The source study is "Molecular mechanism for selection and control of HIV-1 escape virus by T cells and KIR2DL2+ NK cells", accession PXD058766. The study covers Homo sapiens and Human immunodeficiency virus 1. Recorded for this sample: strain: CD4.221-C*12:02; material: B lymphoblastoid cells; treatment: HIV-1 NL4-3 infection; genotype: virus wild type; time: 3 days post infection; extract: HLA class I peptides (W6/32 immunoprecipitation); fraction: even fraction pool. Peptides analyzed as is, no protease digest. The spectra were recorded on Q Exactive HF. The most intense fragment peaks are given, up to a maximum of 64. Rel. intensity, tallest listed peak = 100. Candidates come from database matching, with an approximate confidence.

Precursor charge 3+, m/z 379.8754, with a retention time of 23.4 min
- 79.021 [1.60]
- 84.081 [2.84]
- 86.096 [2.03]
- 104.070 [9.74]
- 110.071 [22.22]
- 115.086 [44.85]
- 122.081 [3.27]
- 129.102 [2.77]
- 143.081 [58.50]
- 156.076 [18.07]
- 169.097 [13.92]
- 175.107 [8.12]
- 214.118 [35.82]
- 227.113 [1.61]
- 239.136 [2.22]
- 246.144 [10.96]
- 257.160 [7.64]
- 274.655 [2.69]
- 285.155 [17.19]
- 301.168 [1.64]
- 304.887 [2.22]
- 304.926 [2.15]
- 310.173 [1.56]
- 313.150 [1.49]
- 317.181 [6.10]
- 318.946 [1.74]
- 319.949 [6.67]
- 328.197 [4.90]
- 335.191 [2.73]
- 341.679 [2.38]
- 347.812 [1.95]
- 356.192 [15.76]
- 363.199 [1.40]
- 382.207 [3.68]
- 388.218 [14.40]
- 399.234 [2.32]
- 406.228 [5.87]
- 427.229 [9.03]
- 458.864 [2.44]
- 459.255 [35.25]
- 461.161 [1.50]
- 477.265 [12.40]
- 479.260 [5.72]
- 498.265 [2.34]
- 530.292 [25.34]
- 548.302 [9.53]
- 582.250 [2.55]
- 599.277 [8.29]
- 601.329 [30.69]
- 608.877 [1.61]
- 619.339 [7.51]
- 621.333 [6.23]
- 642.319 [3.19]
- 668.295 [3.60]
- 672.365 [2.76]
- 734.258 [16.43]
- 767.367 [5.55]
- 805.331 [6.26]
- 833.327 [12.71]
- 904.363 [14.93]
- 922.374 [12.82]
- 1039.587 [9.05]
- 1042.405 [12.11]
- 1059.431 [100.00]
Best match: AAAAAAAQSRLH - 98%
Molecular formula: C47H80N18O15
Calculated monoisotopic mass: 1136.6051 Da
Precursor error: -0.6 ppm
Share of listed intensity explained: 34%
Backbone bonds with an ion: 7 of 11
Source protein: Transcription factor SOX-1 (SOX1, O00570)
Interpreted peaks:
- 79.021 [1.60] [?]
- 84.081 [2.84] [?]
- 86.096 [2.03] [immonium L/I]
- 104.070 [9.74] [?]
- 110.071 [22.22] [immonium H]
- 115.086 [44.85] [a2]
- 122.081 [3.27] [?]
- 129.102 [2.77] [?]
- 143.081 [58.50] [b2]
- 156.076 [18.07] [y1]
- 169.097 [13.92] [?]
- 175.107 [8.12] [?]
- 214.118 [35.82] [b3]
- 227.113 [1.61] [?]
- 239.136 [2.22] [?]
- 246.144 [10.96] [?]
- 257.160 [7.64] [a4]
- 274.655 [2.69] [?]
- 285.155 [17.19] [b4]
- 301.168 [1.64] [?]
- 304.887 [2.22] [?]
- 304.926 [2.15] [?]
- 310.173 [1.56] [?]
- 313.150 [1.49] [?]
- 317.181 [6.10] [?]
- 318.946 [1.74] [?]
- 319.949 [6.67] [?]
- 328.197 [4.90] [a5]
- 335.191 [2.73] [?]
- 341.679 [2.38] [?]
- 347.812 [1.95] [?]
- 356.192 [15.76] [b5]
- 363.199 [1.40] [?]
- 382.207 [3.68] [?]
- 388.218 [14.40] [?]
- 399.234 [2.32] [a6]
- 406.228 [5.87] [?]
- 427.229 [9.03] [b6]
- 458.864 [2.44] [?]
- 459.255 [35.25] [?]
- 461.161 [1.50] [?]
- 477.265 [12.40] [?]
- 479.260 [5.72] [?]
- 498.265 [2.34] [b7]
- 530.292 [25.34] [?]
- 548.302 [9.53] [?]
- 582.250 [2.55] [?]
- 599.277 [8.29] [?]
- 601.329 [30.69] [?]
- 608.877 [1.61] [?]
- 619.339 [7.51] [?]
- 621.333 [6.23] [?]
- 642.319 [3.19] [?]
- 668.295 [3.60] [?]
- 672.365 [2.76] [?]
- 734.258 [16.43] [?]
- 767.367 [5.55] [?]
- 805.331 [6.26] [?]
- 833.327 [12.71] [?]
- 904.363 [14.93] [?]
- 922.374 [12.82] [?]
- 1039.587 [9.05] [?]
- 1042.405 [12.11] [?]
- 1059.431 [100.00] [?]